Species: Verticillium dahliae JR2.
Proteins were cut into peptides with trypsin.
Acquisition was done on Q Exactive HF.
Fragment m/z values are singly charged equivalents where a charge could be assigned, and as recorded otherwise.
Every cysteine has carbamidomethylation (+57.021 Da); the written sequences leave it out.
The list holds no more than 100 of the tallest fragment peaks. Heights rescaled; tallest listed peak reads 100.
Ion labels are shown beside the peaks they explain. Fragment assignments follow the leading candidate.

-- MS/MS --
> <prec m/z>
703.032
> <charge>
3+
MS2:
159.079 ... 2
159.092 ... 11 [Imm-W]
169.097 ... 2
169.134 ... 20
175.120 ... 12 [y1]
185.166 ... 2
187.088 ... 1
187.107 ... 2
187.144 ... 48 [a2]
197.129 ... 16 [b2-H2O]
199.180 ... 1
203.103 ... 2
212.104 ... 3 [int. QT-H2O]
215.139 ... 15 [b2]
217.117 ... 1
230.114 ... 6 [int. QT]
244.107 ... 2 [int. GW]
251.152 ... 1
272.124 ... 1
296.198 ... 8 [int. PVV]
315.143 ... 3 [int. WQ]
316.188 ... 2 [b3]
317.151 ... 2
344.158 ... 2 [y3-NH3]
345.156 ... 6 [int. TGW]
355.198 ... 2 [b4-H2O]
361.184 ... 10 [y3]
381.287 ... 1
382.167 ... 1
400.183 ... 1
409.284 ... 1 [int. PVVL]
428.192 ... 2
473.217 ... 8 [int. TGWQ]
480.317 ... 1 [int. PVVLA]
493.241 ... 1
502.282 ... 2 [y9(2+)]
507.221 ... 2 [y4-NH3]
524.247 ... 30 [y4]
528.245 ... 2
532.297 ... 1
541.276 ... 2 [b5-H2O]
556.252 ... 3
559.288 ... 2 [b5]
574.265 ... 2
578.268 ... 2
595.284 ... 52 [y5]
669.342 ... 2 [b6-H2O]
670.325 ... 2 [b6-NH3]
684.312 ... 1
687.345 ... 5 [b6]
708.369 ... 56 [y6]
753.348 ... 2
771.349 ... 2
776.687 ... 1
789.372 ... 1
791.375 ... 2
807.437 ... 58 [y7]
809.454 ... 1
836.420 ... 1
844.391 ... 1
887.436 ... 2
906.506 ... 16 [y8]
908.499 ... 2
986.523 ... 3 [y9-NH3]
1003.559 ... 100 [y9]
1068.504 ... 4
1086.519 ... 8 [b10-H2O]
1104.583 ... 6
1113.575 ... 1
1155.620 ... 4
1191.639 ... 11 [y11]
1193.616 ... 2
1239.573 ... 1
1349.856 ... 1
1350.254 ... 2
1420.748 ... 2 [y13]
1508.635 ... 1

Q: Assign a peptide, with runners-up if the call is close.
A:
* TITGWQTQSTPVVLAYGER	99%

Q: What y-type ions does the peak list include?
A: y1, y3, y4, y5, y6, y7, y8, y9, y11 and y13.

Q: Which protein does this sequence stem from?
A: 26S proteasome regulatory subunit RPN1 (BJF96_g8535, A0AA44WAS4), residues 852 to 870 (shared; other genes: 1).

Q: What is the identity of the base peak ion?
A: The peak at m/z 1003.559 is assigned to y9, which represents the last 9 residues (PVVLAYGER), charge 1+.

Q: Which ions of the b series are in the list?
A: b2, b3, b5 and b6.